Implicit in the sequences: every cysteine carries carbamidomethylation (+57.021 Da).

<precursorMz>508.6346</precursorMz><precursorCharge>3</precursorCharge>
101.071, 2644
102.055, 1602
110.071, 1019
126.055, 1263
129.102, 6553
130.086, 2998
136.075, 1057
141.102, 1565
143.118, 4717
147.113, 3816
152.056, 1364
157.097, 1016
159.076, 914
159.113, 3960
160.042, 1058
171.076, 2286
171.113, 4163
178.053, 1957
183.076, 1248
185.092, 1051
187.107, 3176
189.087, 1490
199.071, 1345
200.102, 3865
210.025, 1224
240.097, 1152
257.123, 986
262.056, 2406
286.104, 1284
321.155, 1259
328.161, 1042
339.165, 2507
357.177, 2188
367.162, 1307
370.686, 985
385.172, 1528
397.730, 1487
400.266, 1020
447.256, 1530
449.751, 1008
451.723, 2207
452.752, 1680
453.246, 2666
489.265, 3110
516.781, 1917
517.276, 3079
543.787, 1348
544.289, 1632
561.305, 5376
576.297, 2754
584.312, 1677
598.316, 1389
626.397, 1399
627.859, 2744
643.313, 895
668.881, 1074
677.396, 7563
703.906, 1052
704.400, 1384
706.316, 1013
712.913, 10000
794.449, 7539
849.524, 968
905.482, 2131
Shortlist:
- VAVVRTPPKSPSSAK (near certain, 99%)
Modifications: none
Theoretical neutral mass: 1522.8831 Da
Error: -0.8 ppm
Backbone bonds with an ion: 7 of 14
Protein: Microtubule-associated protein tau (MAPT, P10636)
Location: 543-557
Protein's organism: Homo sapiens
Residues the ladder does not order: V4-T6, P7-K9, P11-A14
Peak annotations:
101.071, 2644 = unassigned
102.055, 1602 = unassigned
110.071, 1019 = unassigned
126.055, 1263 = unassigned
129.102, 6553 = y1-H2O
130.086, 2998 = y1-NH3
136.075, 1057 = unassigned
141.102, 1565 = unassigned
143.118, 4717 = a2
147.113, 3816 = y1
152.056, 1364 = unassigned
157.097, 1016 = unassigned
159.076, 914 = unassigned
159.113, 3960 = unassigned
160.042, 1058 = unassigned
171.076, 2286 = unassigned
171.113, 4163 = b2
178.053, 1957 = unassigned
183.076, 1248 = unassigned
185.092, 1051 = unassigned
187.107, 3176 = unassigned
189.087, 1490 = unassigned
199.071, 1345 = unassigned
200.102, 3865 = unassigned
210.025, 1224 = unassigned
240.097, 1152 = unassigned
257.123, 986 = unassigned
262.056, 2406 = unassigned
286.104, 1284 = unassigned
321.155, 1259 = unassigned
328.161, 1042 = unassigned
339.165, 2507 = unassigned
357.177, 2188 = unassigned
367.162, 1307 = unassigned
370.686, 985 = unassigned
385.172, 1528 = unassigned
397.730, 1487 = unassigned
400.266, 1020 = unassigned
447.256, 1530 = unassigned
449.751, 1008 = y9++
451.723, 2207 = unassigned
452.752, 1680 = unassigned
453.246, 2666 = unassigned
489.265, 3110 = y5
516.781, 1917 = unassigned
517.276, 3079 = unassigned
543.787, 1348 = unassigned
544.289, 1632 = unassigned
561.305, 5376 = unassigned
576.297, 2754 = y6
584.312, 1677 = unassigned
598.316, 1389 = unassigned
626.397, 1399 = b6
627.859, 2744 = y12++
643.313, 895 = unassigned
668.881, 1074 = y13-NH3++
677.396, 7563 = y13++
703.906, 1052 = y14-H2O++
704.400, 1384 = unassigned
706.316, 1013 = unassigned
712.913, 10000 = y14++
794.449, 7539 = unassigned
849.524, 968 = unassigned
905.482, 2131 = unassigned

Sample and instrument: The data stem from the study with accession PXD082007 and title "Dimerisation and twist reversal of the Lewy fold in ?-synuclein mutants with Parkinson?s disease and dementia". The sample was taken from Homo sapiens. Sample conditions: material: brain; extract: sarkosyl-insoluble fraction; method: label-free LC-MS/MS, Q Exactive Plus. Cleaved with trypsin. Peptides were fragmented with HCD.